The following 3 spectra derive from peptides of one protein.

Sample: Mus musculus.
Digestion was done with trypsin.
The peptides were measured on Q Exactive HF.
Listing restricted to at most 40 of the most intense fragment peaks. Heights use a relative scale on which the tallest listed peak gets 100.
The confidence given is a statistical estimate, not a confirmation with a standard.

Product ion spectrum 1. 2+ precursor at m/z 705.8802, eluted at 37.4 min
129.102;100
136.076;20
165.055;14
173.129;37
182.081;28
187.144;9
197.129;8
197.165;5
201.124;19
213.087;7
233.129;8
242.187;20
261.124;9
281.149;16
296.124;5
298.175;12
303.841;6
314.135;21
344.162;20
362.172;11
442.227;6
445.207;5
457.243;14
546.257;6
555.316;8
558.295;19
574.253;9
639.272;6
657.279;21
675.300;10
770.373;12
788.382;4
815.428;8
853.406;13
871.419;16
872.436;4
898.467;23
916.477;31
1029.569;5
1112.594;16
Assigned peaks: 916.477: b8, 182.081: y1, 898.467: b8-H2O, 314.135: int PDT, 344.162: int TPY-H2O, 136.076: Imm-Y, 242.187: b2, 281.149: y2, 1112.594: b10-H2O, 362.172: int TPY, 675.300: int PDTPYT, 574.253: int PDTPY, 815.428: b7, 555.316: b5, 442.227: int KPDT, 1029.569: b9, 296.124: int PDT-H2O
Peptide candidates:
  LKPDTPYTITVY, probability 99%

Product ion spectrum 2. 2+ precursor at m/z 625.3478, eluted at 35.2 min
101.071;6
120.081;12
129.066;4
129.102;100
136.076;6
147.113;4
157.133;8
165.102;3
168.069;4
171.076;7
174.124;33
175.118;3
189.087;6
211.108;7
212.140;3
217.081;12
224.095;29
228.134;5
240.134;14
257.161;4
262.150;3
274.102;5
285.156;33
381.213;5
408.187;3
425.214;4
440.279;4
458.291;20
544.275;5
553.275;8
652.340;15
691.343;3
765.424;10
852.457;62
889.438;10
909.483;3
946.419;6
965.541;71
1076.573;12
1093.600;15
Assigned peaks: 129.102: a1, 965.541: y8, 852.457: y7, 285.156: b2, 652.340: y5, 1093.600: y9, 1076.573: y9-NH3, 765.424: y6, 553.275: y4, 101.071: Imm-Q, 136.076: Imm-Y, 228.134: int VQ, 381.213: b3-NH3, 425.214: y3, 257.161: a2, 175.118: y1, 262.150: y2, 408.187: y3-NH3
Peptide candidates:
  (+57.02)-VQISLVQYSR, probability 85%
  other, probability 15%

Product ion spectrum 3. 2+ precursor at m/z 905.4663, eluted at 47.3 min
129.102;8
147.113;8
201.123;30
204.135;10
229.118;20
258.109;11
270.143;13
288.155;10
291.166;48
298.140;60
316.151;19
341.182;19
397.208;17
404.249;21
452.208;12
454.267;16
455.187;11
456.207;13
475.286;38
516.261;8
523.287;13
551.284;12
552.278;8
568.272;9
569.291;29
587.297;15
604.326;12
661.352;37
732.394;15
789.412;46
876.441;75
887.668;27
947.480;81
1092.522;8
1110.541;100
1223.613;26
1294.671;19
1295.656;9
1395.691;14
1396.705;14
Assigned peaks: 1110.541: y12, 947.480: y11, 876.441: y10, 298.140: b3-H2O, 291.166: y3, 789.412: y9, 475.286: y5, 661.352: y7, 201.123: a2, 569.291: b6-H2O, 1223.613: y13, 404.249: y4, 229.118: b2, 316.151: b3, 1294.671: y14, 397.208: b4-H2O, 587.297: b6, 732.394: y8, 1395.691: y15, 1396.705: y15 isotope, 604.326: y6, 258.109: int AGE, 288.155: a3, 204.135: y2, 1092.522: y12-H2O, 147.113: y1, 129.102: y1-H2O, 516.261: b5
Peptide candidates:
  DLSVTALYASGAGEALSGK, probability 99%

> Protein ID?
Collagen alpha-1(XII) chain (Col12a1, Q60847).